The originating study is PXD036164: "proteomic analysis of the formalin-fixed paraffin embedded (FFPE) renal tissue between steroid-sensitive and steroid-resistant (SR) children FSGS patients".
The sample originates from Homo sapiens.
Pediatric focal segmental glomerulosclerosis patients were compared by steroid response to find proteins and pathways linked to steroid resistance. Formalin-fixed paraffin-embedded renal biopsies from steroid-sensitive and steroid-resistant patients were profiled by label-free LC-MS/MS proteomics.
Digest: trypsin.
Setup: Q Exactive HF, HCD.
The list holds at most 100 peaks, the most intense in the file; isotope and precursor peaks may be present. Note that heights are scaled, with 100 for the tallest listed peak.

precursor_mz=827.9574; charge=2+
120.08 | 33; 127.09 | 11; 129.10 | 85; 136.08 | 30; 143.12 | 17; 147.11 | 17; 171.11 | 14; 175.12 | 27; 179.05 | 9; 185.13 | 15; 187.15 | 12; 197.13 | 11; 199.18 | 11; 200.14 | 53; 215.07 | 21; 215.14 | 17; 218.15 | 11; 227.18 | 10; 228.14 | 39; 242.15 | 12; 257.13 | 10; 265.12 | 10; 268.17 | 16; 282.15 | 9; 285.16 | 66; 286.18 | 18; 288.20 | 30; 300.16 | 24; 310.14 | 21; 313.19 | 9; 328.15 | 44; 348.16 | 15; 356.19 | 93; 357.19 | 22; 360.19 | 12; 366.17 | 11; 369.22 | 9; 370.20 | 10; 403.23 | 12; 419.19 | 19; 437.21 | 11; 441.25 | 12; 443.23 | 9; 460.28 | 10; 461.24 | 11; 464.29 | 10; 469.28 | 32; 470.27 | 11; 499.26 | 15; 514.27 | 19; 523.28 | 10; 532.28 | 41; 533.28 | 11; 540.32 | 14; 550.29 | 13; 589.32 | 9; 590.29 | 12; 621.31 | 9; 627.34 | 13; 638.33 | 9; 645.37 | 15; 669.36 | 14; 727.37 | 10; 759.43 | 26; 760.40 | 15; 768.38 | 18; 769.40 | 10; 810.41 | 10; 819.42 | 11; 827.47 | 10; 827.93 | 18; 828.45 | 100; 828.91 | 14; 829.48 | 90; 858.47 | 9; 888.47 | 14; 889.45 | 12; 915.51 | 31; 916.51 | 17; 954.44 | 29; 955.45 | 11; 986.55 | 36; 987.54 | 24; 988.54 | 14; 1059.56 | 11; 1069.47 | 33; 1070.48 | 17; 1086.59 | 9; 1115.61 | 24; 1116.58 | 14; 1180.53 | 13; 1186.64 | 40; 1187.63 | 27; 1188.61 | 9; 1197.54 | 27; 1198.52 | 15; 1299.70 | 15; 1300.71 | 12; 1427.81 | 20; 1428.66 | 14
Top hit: (+57.02)-VAGALAEAGVGLEEIAK - 40% or none of these - 60%
Peak assignments:
356.19,b4
129.10,a1
285.16,b3
200.14,a2
1186.64,y12
228.14,b2
986.55,y10
469.28,b5
915.51,y9
759.43,y7
300.16,int. GLE
1115.61,y11
147.11,y1
916.51,y9 M+1
1299.70,y13
669.36,b7
540.32,b6
1300.71,y13 M+1
242.15,int. GAL
218.15,y2
460.28,y4
313.19,int. AGAL
589.32,y5
282.15,int. GLE-H2O